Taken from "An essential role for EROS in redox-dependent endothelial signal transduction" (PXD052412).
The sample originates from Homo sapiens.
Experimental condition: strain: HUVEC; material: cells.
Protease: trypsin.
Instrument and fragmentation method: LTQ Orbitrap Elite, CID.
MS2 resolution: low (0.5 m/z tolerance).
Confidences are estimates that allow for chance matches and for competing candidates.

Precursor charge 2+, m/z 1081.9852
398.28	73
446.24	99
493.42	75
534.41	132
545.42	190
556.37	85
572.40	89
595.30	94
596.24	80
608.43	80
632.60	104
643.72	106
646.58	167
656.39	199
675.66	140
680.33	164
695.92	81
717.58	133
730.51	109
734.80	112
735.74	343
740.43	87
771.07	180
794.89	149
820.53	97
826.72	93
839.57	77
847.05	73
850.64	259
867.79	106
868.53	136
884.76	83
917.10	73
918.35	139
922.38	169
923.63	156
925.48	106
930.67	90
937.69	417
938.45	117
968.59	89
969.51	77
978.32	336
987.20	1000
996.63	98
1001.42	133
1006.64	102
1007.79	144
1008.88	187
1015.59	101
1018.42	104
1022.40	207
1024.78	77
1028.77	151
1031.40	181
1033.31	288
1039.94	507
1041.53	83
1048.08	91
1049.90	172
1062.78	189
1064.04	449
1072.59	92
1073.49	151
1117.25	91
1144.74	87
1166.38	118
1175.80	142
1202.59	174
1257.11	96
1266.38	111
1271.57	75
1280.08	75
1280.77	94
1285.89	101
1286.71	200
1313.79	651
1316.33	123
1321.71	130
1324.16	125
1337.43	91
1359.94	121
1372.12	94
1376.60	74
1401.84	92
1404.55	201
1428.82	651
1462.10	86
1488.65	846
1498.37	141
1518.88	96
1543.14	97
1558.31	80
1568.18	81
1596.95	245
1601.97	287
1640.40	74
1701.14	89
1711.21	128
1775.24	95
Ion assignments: y8 735.74, y9 850.64, y13 1286.71, y14 1401.84, y15 1488.65, y16 1601.97, y17 1701.14, y19++ 1008.88, b5 675.66, b8 1006.64, b11 1313.79, b12 1428.82, b14 1596.95, b17++ 937.69, b18++ 987.20, y5-NH3 493.42, y8-H2O 717.58, b16-H2O++ 847.05, a4 534.41
Candidates, best first:
1. FWEVISDEHGIDPAGGYVGD 0.99
Elemental formula: C98H135N23O33; Theoretical neutral mass: 2161.9593 Da; Share of listed intensity explained: 36%; Cleavages seen: 12 of 19; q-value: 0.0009; Source protein: Tubulin beta-6 chain (TUBB6, Q9BUF5); Residues: 20-39; Taxon: Homo sapiens; Neutral mass: 2161.956 Da; Peptide ends: one end was not made by the enzyme